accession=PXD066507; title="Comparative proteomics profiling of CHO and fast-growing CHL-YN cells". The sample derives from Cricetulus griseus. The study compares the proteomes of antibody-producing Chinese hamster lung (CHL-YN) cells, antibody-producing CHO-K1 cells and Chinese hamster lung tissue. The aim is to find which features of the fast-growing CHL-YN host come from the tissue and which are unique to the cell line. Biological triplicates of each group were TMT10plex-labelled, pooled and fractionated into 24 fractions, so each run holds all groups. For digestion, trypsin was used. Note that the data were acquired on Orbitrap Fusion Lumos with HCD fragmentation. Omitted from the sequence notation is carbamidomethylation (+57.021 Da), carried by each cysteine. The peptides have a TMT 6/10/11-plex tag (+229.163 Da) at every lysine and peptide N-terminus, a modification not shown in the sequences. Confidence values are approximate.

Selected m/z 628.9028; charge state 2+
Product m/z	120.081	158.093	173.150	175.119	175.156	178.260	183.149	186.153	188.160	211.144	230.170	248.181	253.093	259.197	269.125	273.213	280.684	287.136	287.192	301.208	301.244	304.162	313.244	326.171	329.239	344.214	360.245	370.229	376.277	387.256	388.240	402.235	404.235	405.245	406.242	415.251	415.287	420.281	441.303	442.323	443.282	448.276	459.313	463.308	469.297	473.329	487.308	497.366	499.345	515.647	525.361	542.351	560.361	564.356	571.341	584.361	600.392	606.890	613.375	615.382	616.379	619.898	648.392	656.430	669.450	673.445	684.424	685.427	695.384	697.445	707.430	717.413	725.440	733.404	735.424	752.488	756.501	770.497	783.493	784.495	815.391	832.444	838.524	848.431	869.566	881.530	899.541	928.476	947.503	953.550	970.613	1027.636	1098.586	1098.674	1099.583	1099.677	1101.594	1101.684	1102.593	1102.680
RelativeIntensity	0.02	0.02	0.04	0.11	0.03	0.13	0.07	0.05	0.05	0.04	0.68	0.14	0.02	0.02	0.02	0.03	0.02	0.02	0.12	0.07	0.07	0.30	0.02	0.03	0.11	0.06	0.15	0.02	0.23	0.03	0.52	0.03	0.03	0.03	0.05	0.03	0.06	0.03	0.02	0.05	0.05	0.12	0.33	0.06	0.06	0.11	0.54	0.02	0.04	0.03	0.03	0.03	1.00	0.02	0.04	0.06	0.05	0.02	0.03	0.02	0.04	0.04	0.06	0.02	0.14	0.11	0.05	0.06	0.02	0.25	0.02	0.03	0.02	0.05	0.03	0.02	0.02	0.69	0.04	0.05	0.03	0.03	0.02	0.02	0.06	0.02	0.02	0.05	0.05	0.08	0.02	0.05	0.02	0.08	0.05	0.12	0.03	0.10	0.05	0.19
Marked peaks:
y1+ +K 376.277
y2+ +S 463.308
y3+ +P 560.361
y4+ +L 673.445
y5+ +P 770.497
y6+ +V 869.566
y7+ +T 970.613
b1+ +G 287.192
b2+ +T 388.240
b3+ +V 487.308
b4+ +P 584.361
b5+ +L 697.445
b7+ +PS 881.530
y3-H2O+ 542.351
y5-H2O+ 752.488
b2-H2O+ 370.229
b3-H2O+ 469.297
a1+ 259.197
a2+ 360.245
a3+ 459.313
a5+ 669.450
parent-H2O++ 619.898
int(PL-CO) 183.149
int(PL) 211.144
whole tag 230.170
Assignment: GTVPLPSK [very high, 99%]
Formula: C52[13C]8H103N11[15N]2O15
Monoisotopic mass: 1255.7906 Da
Precursor mass error: +0.4 ppm
Share of listed intensity explained: 58%
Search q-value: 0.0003
Measured neutral mass: 1255.791 Da
Stretches of unproven order: none